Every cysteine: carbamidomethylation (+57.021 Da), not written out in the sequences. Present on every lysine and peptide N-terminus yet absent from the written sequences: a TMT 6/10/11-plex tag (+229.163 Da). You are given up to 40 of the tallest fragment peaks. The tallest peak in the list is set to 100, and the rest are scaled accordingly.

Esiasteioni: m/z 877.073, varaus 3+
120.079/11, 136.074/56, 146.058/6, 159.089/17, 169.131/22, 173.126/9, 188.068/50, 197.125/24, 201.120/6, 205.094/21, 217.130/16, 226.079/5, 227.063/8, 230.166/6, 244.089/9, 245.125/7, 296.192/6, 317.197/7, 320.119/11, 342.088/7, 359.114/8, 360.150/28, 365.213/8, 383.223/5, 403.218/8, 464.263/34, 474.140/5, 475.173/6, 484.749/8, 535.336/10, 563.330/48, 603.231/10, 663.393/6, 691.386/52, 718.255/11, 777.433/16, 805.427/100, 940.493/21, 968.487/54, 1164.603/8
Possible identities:
* SFVQNYPVVSIEDPFDQDDW (strong)
Share of listed intensity explained: 87%; Cleavages seen: 9 of 19; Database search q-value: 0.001; From protein: Alpha-enolase (Eno1, P17182); Species: Mus musculus; Termini: one end was not made by the enzyme; Stretches of unproven order: P7-V8, V9-D18
Fragment ions: {"205.094": "y1+", "320.119": "y2+", "317.197": "b1+", "464.263": "b2+", "563.330": "b3+", "691.386": "b4+", "805.427": "b5+", "968.487": "b6+", "1164.603": "b8+", "535.336": "a3+", "663.393": "a4+", "777.433": "a5+", "940.493": "a6+", "169.131": "internal PV-CO", "173.126": "internal SI-CO", "197.125": "internal PV", "201.120": "internal SI", "217.130": "internal PF-CO", "244.089": "internal DQ", "245.125": "internal PF", "296.192": "internal PVV", "359.114": "internal DQD", "360.150": "internal DPF", "383.223": "internal PVVS", "474.140": "internal DQDD", "475.173": "internal DPFD", "603.231": "internal PFDQD", "718.255": "internal PFDQDD", "120.079": "immonium F", "136.074": "immonium Y", "159.089": "immonium W", "230.166": "whole tag"}

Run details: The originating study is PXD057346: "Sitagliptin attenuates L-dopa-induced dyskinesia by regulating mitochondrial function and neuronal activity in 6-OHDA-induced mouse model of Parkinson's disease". The sample analysed here came from Mus musculus. Recorded for this sample: run type: fraction series; material: striatum; mixed conditions: vehicle + L-dopa and sitagliptin + L-dopa; fraction: fraction 03. Digestion protease: trypsin. Spectra were recorded on Orbitrap Exploris 240 using HCD fragmentation.